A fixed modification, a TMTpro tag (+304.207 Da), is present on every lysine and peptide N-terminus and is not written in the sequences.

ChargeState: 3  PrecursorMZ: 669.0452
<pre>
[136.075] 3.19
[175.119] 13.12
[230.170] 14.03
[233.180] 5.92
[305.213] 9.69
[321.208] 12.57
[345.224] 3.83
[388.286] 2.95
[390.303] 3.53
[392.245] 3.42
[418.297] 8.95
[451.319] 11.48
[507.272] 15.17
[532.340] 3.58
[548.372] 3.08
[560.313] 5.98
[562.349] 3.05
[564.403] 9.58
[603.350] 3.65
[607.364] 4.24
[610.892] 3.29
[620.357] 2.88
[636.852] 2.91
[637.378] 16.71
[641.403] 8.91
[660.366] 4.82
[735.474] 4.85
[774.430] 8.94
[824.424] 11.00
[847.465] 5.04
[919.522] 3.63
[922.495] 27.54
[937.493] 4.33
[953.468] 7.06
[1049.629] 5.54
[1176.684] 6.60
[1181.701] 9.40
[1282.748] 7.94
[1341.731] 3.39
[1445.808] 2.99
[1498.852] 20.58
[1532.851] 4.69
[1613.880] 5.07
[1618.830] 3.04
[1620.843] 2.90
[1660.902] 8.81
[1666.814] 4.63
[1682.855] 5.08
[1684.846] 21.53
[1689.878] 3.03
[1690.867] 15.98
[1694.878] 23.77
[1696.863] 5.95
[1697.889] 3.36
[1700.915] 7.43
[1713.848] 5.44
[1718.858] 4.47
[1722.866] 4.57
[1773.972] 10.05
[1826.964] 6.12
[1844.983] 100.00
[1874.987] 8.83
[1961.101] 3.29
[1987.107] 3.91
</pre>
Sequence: SDLKETYSQLGR (99%)
PTMs: only the fixed ones | Mass error: +0.0 ppm | Explained intensity: 25% | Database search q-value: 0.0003 | From protein: Myosin regulatory light chain 2, atrial isoform (Myl7, Q9QVP4) | Taxon: Mus musculus | Neutral mass: 2004.114 Da
Peak identities: 175.119 is y_1, 345.224 is y_3, 560.313 is y_5, 824.424 is y_7, 953.468 is y_8, 1498.852 is y_10, 1613.880 is y_11, 392.245 is b_1, 507.272 is b_2, 620.357 is b_3, 1181.701 is b_5, 1282.748 is b_6, 1445.808 is b_7, 1532.851 is b_8, 1660.902 is b_9, 1773.972 is b_10, 136.075 is Imm-Y, 305.213 is tag ion

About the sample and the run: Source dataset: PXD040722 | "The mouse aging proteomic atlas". organism=Mus musculus. Conditions of this sample: strain: C57BL/6J; genotype: wild type; mixed in run: ages 6, 15, 24 and 30 months. Peptides were generated by digestion with trypsin. What were the spectra measured on? Orbitrap Fusion Lumos.